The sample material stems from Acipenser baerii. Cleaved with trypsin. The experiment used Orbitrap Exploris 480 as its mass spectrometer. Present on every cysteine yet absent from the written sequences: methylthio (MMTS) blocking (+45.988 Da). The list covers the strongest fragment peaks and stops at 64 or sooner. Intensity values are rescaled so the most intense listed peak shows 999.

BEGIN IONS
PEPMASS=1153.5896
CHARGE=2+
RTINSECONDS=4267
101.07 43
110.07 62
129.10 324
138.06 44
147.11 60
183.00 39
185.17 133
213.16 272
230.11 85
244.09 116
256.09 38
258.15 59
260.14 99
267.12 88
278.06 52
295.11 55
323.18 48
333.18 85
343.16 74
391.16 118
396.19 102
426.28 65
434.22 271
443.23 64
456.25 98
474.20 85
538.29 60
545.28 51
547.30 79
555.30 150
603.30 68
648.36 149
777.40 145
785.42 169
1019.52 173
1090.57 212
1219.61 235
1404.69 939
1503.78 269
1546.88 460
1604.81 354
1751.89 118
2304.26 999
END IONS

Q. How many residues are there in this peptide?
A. A total of 21 residues.

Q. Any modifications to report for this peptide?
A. None.

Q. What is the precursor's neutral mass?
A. Applying (m/z − 1.00728) × 2 yields 2305.165 Da.

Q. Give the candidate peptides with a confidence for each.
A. VLVNEFTVGQEAELETITGEK (very strong)

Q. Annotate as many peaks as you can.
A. imm(Q) (101.07), y1-H2O (129.10), y1 (147.11), a2 (185.17), b2 (213.16), int. NE (244.09), y2-H2O (258.15), y3 (333.18), int. VNE (343.16), int. NEF (391.16), b4 (426.28), y4 (434.22), int. LVNE (456.25), b5-NH3 (538.29), y5 (547.30), b5 (555.30), y6 (648.36), y7 (777.40), b7-H2O (785.42), y9 (1019.52), y10 (1090.57), y11 (1219.61), y13 (1404.69), y14 (1503.78), y15 (1604.81), y16 (1751.89)

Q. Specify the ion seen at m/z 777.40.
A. That's y7 at m/z 777.40, in other words the last 7 residues (ETITGEK), charge 1+.

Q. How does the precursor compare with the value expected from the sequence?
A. Error -1.9 ppm vs. calculated m/z 1153.5917.